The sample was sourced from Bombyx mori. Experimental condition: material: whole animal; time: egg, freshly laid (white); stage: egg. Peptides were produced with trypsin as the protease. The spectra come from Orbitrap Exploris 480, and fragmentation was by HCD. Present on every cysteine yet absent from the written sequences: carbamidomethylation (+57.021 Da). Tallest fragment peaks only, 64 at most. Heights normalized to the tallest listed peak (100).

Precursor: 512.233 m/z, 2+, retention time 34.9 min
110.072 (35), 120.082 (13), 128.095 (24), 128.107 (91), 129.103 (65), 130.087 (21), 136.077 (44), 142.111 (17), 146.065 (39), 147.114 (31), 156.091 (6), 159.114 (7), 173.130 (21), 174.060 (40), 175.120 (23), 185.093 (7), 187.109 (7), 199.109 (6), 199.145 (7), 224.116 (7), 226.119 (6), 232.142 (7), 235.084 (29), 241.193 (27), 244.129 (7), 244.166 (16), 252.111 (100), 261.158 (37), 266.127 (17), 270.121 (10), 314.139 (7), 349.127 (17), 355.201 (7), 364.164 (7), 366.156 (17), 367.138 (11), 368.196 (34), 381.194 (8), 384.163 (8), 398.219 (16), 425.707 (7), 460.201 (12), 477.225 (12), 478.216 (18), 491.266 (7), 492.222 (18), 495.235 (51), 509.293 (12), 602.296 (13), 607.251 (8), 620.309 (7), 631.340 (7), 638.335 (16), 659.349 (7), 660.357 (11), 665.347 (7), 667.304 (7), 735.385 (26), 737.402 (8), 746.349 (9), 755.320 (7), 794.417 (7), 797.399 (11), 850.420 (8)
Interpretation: [+42.0106]-MDPEHQPK
Reliability: 0.99
Calculated mass: 1022.4491 Da; Explained intensity: 33%; From protein: Rho GTPase-activating protein 1 (A0A8R2LUN2); Species: Bombyx mori; Residues whose order the peaks leave open: H5-Q6
Fragment matches: imm. H (110.072), y1-H2O (129.103), y1-NH3 (130.087), a1 (146.065), y1 (147.114), b1 (174.060), y2 (244.166), y3-NH3 (355.201), internal PEH (364.164), y6^2 (368.196), y7^2 (425.707), internal PEHQ (492.222), y4 (509.293), y5-H2O (620.309), y5 (638.335), y6 (735.385), y7 (850.420)